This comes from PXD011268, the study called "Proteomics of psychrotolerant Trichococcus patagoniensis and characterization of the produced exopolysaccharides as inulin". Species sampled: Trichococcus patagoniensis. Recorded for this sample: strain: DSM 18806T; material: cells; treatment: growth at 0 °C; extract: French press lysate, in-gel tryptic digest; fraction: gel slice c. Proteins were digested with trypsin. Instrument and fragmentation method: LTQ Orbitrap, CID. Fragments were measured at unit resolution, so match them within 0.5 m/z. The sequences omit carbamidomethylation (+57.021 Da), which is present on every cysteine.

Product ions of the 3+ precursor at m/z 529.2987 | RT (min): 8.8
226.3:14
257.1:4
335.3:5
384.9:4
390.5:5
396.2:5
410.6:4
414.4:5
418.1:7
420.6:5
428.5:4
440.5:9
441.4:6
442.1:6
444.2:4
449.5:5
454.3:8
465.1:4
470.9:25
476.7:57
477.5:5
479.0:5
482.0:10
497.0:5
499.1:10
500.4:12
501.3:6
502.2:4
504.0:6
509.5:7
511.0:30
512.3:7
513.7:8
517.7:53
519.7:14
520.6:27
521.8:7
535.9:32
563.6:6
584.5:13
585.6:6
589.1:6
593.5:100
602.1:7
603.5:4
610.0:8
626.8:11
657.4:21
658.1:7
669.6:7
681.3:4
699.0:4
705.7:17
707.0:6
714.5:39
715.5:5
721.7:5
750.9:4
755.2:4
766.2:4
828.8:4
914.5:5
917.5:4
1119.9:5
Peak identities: 669.6: y5, 535.9: y9^2, 593.5: y10^2, 657.4: y11^2, 714.5: y12^2, 476.7: y12^3, 500.4: y13^3, 917.5: b9, 584.5: y10-H2O^2, 499.1: b5-NH3
Peptide call: SANKDSTNVIKRPR [99%]
Modifications: none
Chemical formula: C65H116N24O22
Explained intensity: 40%
Backbone bonds with an ion: 6 of 13
Source protein: Large ribosomal subunit assembly factor BipA (bipA, A0A2T5IRC9)
Location: 552-565
Residues whose order the peaks leave open: S6-V9, I10-R14